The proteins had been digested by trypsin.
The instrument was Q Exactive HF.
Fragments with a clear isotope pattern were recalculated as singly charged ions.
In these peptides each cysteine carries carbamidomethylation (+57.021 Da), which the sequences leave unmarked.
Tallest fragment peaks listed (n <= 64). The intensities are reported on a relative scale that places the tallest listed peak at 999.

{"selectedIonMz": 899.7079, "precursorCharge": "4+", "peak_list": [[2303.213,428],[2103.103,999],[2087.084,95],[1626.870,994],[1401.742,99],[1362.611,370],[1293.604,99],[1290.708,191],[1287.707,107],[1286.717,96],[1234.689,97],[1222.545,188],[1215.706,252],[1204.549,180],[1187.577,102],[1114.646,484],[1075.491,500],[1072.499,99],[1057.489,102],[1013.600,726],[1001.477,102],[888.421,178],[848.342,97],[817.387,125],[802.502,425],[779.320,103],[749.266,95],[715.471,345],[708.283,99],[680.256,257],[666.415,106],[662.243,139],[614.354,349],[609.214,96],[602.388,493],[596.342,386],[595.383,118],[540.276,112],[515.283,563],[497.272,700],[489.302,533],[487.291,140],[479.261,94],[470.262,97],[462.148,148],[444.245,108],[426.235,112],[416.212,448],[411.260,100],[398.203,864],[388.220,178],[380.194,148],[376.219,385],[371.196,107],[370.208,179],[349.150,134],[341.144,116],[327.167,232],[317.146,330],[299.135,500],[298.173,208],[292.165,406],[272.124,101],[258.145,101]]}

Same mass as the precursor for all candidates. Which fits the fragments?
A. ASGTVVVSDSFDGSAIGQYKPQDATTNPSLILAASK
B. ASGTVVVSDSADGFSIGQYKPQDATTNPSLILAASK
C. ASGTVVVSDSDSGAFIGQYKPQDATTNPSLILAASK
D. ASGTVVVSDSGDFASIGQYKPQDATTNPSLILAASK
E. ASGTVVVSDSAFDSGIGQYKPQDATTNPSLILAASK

Answer: D
b and y ions matched in the spectrum: 17 for A, 18 for B, 16 for C, 20 for D and 16 for E.

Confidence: 99%
Ion assignments: internal-GTV = 258.145, internal-YK = 292.165, b4-H2O = 299.135, b4 = 317.146, internal-PQD = 341.144, internal-GQY = 349.150, y4 = 376.219, a5 = 388.220, b5-H2O = 398.203, internal-PSLI = 411.260, b5 = 416.212, a6 = 487.291, y5 = 489.302, b6-H2O = 497.272, b6 = 515.283, internal-PSLILA = 595.383, b7-H2O = 596.342, y6 = 602.388, b7 = 614.354, y7 = 715.471, y8 = 802.502, y10 = 1013.600, b12-H2O = 1057.489, b12 = 1075.491, y11 = 1114.646, b13-H2O = 1204.549, y12 = 1215.706, b13 = 1222.545, y13 = 1286.717, b14 = 1293.604, b15-H2O = 1362.611, y14 = 1401.742, y16 = 1626.870, y20 = 2103.103, y22 = 2303.213